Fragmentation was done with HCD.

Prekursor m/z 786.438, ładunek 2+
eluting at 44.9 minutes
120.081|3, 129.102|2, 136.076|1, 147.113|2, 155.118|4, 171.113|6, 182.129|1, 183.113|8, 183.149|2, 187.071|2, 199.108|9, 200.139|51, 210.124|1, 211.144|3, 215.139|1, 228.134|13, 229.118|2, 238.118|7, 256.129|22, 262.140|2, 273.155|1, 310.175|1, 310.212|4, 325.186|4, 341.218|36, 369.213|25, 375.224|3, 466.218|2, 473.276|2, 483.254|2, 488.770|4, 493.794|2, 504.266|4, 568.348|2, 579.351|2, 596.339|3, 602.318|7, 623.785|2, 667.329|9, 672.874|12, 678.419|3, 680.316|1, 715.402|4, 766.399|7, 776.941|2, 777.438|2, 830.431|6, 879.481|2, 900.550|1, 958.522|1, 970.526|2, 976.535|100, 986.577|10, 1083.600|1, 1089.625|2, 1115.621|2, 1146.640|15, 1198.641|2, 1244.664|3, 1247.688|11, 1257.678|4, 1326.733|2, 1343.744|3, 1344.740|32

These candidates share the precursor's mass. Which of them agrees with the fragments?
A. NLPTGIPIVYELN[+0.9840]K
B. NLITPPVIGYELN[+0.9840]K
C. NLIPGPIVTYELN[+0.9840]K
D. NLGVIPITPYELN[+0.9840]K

Candidate A. Looking at matched b and y ions, we get 18 for A, 9 for B, 9 for C and 8 for D.

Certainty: very high
Ion assignments: 129.102: y1-H2O, 136.076: imm(Y), 147.113: y1, 171.113: int. GI, 183.149: int. LP-CO, 199.108: int. PT, 200.139: a2, 210.124: b2-H2O, 211.144: int. LP, 228.134: b2, 229.118: int. LN[+0.9840], 238.118: int. PTG-H2O, 256.129: int. PTG, 262.140: y2, 310.212: int. PIV, 325.186: b3, 369.213: int. LPTG, 375.224: y3, 473.276: int. PIVY, 483.254: b5, 488.770: y8 2+, 504.266: y4, 568.348: a6, 579.351: int. PTGIPI, 596.339: b6, 602.318: int. PIVYE, 667.329: y5, 672.874: y12 2+, 715.402: int. PIVYEL, 766.399: y6, 777.438: prec-H2O 2+, 879.481: y7, 958.522: y8-H2O, 976.535: y8, 1089.625: y9, 1146.640: y10, 1247.688: y11, 1326.733: y12-H2O, 1344.740: y12